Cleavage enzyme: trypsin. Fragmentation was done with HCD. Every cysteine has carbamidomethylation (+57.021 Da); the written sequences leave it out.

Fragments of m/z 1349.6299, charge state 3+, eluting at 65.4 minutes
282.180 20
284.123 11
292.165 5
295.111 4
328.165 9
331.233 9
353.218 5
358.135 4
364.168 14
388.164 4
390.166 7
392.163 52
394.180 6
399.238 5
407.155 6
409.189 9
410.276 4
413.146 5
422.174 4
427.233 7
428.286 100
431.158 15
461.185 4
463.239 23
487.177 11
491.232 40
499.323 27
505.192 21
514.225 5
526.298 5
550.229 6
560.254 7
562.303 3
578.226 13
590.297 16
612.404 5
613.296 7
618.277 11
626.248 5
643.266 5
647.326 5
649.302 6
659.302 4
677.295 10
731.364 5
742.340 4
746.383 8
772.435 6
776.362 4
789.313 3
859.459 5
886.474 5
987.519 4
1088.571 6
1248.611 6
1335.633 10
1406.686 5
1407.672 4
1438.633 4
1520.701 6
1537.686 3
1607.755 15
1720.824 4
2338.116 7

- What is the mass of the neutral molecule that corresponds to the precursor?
  4045.868 Da [(m/z − 1.00728) × 3].

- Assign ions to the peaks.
  331.233: y3+, 428.286: y4+, 499.323: y5+, 612.404: y6+, 772.435: y7+, 886.474: y8+, 987.519: y9+, 1088.571: y10+, 1248.611: y11+, 1335.633: y12+, 1406.686: y13+, 1520.701: y14+, 1607.755: y15+, 1720.824: y16+, 2338.116: y21+, 284.123: b3+, 431.158: b4+, 578.226: b5+, 677.295: b6+, 776.362: b7+, 410.276: y4-H2O+, 413.146: b4-H2O+, 514.225: b5-CH4SO+, 613.296: b6-CH4SO+, 550.229: a5+, 649.302: a6+, 282.180: int(LAP), 292.165: int(YK), 295.111: int(M[Oxidation]F), 353.218: int(APLA), 358.135: int(NEN), 388.164: int(NCL), 390.166: int(PEY), 392.163: int(PM[Oxidation]F), 394.180: int(M[Oxidation]FV), 407.155: int(NEY), 487.177: int(NENE), 491.232: int(PM[Oxidation]FV), 505.192: int(PEYD), 590.297: int(PM[Oxidation]FVV), 618.277: int(PEYDI)

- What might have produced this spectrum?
  1. DAPM[Oxidation]FVVGVNENEYKPEYDIISNASCTTNCLAPLAK: 99%

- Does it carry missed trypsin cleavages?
  The peptide contains none.

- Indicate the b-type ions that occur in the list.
  b3, b4, b5, b6 and b7.

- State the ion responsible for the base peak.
  For m/z 428.286, the assignment is y4+: the last 4 residues (PLAK), charge 1+.

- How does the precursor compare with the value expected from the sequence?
  From the calculated m/z, 1349.6322, an error of -1.7 ppm follows.